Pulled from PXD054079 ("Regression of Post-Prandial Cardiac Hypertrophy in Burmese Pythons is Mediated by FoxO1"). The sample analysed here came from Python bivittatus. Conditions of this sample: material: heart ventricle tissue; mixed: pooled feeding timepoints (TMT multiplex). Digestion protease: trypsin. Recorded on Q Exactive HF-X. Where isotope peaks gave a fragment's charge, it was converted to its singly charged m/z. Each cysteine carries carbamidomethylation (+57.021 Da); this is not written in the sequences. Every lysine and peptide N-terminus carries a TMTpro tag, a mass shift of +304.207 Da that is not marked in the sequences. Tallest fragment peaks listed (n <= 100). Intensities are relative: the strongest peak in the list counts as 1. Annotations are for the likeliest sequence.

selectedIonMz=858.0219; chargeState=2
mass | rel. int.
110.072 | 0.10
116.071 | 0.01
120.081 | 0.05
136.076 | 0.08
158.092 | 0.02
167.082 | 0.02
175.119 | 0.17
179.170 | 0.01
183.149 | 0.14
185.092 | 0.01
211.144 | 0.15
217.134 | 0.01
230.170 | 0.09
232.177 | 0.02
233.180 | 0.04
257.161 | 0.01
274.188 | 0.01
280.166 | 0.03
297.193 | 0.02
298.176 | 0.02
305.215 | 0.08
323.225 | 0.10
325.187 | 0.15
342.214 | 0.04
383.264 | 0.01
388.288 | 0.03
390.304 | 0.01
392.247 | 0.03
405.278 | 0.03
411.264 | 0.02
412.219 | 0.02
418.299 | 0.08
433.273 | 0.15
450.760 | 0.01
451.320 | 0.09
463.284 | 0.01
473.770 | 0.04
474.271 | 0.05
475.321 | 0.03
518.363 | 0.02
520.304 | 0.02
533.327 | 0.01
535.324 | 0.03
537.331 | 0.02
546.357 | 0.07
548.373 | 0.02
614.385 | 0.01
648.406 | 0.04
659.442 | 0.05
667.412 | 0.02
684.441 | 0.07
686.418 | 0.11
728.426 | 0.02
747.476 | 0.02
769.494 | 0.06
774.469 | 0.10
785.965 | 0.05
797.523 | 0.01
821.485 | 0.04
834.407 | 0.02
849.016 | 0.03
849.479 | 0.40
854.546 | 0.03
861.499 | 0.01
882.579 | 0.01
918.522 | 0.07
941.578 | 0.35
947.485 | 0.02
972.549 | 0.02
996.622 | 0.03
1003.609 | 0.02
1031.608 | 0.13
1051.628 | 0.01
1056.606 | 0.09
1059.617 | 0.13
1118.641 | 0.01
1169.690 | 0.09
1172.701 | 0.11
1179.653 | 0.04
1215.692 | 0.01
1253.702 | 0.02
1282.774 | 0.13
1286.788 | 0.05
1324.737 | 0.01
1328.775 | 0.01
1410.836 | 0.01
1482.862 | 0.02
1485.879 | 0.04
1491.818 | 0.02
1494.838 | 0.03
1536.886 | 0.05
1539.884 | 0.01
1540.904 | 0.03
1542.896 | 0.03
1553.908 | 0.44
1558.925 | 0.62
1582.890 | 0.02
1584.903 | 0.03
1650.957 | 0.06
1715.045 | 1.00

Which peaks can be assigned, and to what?
ion	m/z
y1	175.119
y2	274.188
y6	684.441
y7	797.523
y8	854.546
y9	941.578
y10	1056.606
y11	1169.690
y12	1282.774
b1	433.273
b2	546.357
b3	659.442
b4	774.469
b5	861.499
b6	918.522
b7	1031.608
b9	1215.692
b10	1328.775
y1-17	158.092
y2-17	257.161
y6-17	667.412
a1	405.278
a2	518.363
a7	1003.609
precursor-18(2+)	849.016
precursor	1715.045
internal LPS-18	280.166
internal LPS	298.176
cleaved tag	305.215

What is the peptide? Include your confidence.
QLLDSGLPSLLVR, near certain

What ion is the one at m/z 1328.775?
What appears at m/z 1328.775 is b10, namely the first 10 residues (QLLDSGLPSL), charge 1+.

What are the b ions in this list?
b1, b2, b3, b4, b5, b6, b7, b9 and b10.

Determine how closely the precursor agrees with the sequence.
Theoretical m/z 858.0230; mass error -1.2 ppm.

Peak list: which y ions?
y1, y2, y6, y7, y8, y9, y10, y11 and y12.